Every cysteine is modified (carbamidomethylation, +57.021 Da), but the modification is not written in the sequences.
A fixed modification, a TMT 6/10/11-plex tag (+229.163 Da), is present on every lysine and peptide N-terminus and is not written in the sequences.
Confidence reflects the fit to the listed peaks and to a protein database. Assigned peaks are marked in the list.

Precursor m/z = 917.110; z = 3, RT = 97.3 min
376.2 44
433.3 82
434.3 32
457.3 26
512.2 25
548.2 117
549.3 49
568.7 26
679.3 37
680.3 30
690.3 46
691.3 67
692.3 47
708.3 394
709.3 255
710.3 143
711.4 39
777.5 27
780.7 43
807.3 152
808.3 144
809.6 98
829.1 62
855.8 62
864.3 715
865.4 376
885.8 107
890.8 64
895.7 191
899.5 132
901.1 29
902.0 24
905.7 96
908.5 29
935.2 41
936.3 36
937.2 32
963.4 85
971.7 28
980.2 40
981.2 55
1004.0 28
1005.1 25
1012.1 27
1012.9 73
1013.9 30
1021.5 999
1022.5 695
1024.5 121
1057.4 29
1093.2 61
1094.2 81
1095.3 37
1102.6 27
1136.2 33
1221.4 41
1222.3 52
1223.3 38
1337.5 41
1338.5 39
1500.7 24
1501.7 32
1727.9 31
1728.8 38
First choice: unknown
Neutral mass: 2748.308 Da

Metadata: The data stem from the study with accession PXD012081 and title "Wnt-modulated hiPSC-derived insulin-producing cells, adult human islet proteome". The specimen is from Homo sapiens. The sample: run type: fraction series; material: hiPSC-derived pancreatic endocrine cells and adult pancreatic islets (mixed in TMT pool); extract: basic pH reversed-phase peptide fraction. Protease for the digest: trypsin. Acquired on Orbitrap Fusion with CID. MS2 resolution: low (0.5 m/z tolerance).